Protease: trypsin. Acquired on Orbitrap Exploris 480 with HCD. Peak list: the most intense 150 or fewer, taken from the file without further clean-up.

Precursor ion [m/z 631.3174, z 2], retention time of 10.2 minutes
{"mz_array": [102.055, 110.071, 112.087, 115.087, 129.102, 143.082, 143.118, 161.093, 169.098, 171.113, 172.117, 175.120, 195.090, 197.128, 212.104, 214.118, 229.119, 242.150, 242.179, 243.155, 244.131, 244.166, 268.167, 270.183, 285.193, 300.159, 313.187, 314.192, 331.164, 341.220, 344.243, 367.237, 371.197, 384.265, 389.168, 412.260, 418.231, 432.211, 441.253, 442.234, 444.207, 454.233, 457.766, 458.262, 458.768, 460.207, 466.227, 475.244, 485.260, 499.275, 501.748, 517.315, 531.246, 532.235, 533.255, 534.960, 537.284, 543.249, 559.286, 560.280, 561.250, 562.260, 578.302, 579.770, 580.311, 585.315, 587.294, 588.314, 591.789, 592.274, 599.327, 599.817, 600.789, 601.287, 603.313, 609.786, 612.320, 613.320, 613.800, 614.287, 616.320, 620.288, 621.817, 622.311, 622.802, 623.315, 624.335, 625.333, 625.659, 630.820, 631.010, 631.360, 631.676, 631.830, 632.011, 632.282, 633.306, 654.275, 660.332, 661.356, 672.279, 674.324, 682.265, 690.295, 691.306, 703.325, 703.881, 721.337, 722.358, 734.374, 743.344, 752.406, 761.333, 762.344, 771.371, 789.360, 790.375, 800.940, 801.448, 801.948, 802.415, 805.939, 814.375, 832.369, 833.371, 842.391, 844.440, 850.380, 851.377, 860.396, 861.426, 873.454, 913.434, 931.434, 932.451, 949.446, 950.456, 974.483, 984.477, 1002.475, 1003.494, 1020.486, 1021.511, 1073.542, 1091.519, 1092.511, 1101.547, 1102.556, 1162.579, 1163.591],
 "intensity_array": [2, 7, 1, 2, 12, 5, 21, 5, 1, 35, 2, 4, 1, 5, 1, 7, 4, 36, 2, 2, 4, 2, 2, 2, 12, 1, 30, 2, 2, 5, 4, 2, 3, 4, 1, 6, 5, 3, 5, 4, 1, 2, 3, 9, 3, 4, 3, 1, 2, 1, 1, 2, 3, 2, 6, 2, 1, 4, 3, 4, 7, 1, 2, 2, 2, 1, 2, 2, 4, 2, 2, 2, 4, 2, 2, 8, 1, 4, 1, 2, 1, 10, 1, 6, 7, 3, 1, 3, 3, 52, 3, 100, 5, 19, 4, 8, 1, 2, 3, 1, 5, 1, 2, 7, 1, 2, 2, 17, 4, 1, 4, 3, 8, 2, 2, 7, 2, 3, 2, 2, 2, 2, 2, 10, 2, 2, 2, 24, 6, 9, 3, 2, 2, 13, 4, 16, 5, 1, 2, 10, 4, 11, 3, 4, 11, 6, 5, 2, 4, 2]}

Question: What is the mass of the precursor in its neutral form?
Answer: With 1.00728 as the proton mass, (m/z − 1.00728) × 2 = 1260.620 Da.

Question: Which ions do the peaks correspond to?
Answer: 242.150 is b3 | 171.113 is b2 | 313.187 is b4 | 850.380 is y8 | 143.118 is a2 | 721.337 is y7 | 949.446 is y9 | 931.434 is y9-H2O | 285.193 is a4 | 1020.486 is y10 | 1091.519 is y11 | 832.369 is y8-H2O | 620.288 is y6 | 1002.475 is y10-H2O | 622.802 is precursor-NH3²⁺ | 214.118 is int(AAA) | 622.311 is precursor-H2O²⁺ | 851.377 is y8+i | 412.260 is b5 | 533.255 is y5 | 418.231 is y4 | 950.456 is y9+i | 1101.547 is b11 | 143.082 is y2-H2O | 161.093 is y2 | 244.131 is int(DK) | 1162.579 is y12 | 1073.542 is a11 | 460.207 is int(SDKE) | 229.119 is int(VE) | 466.227 is y9-H2O²⁺ | 432.211 is int(TSDK) | 1102.556 is b11+i | 833.371 is y8-H2O+i | 703.325 is y7-H2O | 331.164 is int(SDK) | 314.192 is b4+i | 172.117 is b2+i | 243.155 is b3+i | 102.055 is immonium E | 1163.591 is y12+i | 501.748 is y10-H2O²⁺ | 444.207 is int(DKEA) | 624.335 is b7-H2O

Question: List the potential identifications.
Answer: VAAAVETSDKEAA
Assignment confidence: confident, 99%
Not ruled out: nothing close

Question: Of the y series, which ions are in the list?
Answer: y2, y4, y5, y6, y7, y8, y9, y10, y11 and y12.

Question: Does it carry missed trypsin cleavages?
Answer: The number of missed sites is 1: after K10.